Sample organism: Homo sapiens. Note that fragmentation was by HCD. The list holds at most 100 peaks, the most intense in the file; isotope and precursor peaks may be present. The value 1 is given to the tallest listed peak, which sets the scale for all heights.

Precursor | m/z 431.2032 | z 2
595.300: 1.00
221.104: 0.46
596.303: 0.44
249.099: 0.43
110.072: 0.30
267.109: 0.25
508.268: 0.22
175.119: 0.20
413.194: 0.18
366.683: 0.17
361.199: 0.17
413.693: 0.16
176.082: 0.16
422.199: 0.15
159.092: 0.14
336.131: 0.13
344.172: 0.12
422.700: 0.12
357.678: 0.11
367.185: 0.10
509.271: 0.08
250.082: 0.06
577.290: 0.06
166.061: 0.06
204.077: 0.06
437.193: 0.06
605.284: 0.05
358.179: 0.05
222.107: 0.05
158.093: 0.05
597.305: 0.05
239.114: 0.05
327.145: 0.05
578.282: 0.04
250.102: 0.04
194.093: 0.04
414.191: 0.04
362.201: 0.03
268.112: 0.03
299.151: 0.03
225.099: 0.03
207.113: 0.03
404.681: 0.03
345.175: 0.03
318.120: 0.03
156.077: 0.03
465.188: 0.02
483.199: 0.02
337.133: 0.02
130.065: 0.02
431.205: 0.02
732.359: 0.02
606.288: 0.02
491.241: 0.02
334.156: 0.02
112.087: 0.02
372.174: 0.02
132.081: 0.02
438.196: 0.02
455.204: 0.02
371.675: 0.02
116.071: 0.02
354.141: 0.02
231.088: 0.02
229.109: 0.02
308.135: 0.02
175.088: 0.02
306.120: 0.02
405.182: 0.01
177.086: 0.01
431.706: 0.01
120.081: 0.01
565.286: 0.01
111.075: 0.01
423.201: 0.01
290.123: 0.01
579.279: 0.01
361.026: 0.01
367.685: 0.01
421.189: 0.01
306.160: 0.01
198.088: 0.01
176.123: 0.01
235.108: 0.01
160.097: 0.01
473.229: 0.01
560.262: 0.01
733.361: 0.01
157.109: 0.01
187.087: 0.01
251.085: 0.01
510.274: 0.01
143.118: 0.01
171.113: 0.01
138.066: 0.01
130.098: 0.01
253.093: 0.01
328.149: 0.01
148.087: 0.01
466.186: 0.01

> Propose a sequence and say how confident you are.
1. EHSFWR	0.99

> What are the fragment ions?
110.072 [imm H] | 111.075 [imm H iso1] | 112.087 [imm R-NH3] | 120.081 [imm F] | 157.109 [y(1)-H2O] | 158.093 [y(1)-NH3] | 159.092 [imm W] | 160.097 [imm W iso1] | 175.119 [y(1)] | 176.123 [y(1) iso1] | 207.113 [int. SF-CO] | 225.099 [int. HS] | 235.108 [int. SF] | 239.114 [a(2)] | 249.099 [b(2)-H2O] | 250.102 [b(2)-H2O iso1] | 267.109 [b(2)] | 268.112 [b(2) iso1] | 306.160 [int. FW-CO] | 334.156 [int. FW] | 336.131 [b(3)-H2O] | 337.133 [b(3)-H2O iso1] | 344.172 [y(2)-NH3] | 345.175 [y(2)-NH3 iso1] | 354.141 [b(3)] | 357.678 [y(5)-H2O²⁺] | 358.179 [y(5)-H2O²⁺ iso1] | 361.199 [y(2)] | 362.201 [y(2) iso1] | 366.683 [y(5)²⁺] | 367.185 [y(5)²⁺ iso1] | 367.685 [y(5)²⁺ iso2] | 421.189 [int. SFW] | 422.199 [precursor-H2O²⁺] | 422.700 [precursor-H2O²⁺ iso1] | 423.201 [precursor-H2O²⁺ iso2] | 431.205 [precursor²⁺] | 431.706 [precursor²⁺ iso1] | 483.199 [b(4)-H2O] | 491.241 [y(3)-NH3] | 508.268 [y(3)] | 509.271 [y(3) iso1] | 510.274 [y(3) iso2] | 577.290 [y(4)-H2O] | 595.300 [y(4)] | 596.303 [y(4) iso1] | 597.305 [y(4) iso2] | 732.359 [y(5)] | 733.361 [y(5) iso1]

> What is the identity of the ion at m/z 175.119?
Peak at m/z 175.119, assigned y(1): the last residue (R), charge 1+.

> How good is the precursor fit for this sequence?
By calculation the m/z is 431.2037, which means an error of -1.3 ppm.